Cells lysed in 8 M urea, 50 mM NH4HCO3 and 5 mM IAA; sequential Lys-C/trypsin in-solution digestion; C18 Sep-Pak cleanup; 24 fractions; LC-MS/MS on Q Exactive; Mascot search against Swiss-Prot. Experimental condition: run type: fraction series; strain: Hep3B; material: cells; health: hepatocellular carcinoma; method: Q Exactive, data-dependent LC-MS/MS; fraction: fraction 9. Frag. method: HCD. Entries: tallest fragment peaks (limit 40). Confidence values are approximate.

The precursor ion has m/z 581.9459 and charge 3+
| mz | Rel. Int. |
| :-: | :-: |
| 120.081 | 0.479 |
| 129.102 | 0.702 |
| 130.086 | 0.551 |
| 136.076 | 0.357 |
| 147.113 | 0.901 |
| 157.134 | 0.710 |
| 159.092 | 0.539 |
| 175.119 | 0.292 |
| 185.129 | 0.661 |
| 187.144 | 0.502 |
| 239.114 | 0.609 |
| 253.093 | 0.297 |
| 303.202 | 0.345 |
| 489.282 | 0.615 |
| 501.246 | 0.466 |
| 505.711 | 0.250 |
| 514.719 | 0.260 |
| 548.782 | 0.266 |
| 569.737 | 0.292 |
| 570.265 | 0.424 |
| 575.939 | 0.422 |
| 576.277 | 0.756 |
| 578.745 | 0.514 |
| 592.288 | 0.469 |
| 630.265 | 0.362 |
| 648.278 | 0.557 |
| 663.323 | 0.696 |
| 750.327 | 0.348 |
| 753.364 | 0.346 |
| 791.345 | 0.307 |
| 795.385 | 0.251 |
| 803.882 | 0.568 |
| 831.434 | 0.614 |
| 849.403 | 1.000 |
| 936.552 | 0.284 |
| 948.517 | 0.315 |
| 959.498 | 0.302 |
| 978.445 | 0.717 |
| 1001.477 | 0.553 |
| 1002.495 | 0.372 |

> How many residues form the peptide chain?
14 residues in total.

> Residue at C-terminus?
Lysine, i.e. K.

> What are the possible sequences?
HTFFDHQDQVWGVK - 99%

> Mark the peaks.
y1	147.113
prec-NH3+++	576.277
y1-H2O	129.102
y4	489.282
y7	831.434
b2	239.114
y13++	803.882
b5	648.278
y1-NH3	130.086
imm(W)	159.092
b9++	578.745
imm(F)	120.081
prec-H2O+++	575.939
b5-H2O	630.265
y12++	753.364
y3	303.202
y8	959.498
int(DH)	253.093
b9-H2O++	569.737
y9++	548.782
b8++	514.719
b8-H2O++	505.711

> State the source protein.
Superkiller complex protein 8 (SKIC8, Q9GZS3), residues 268 to 281.

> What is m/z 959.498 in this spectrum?
The identity of the m/z 959.498 peak is y8: the last 8 residues (QDQVWGVK), charge 1+.

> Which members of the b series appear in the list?
b2, b5, b8 and b9.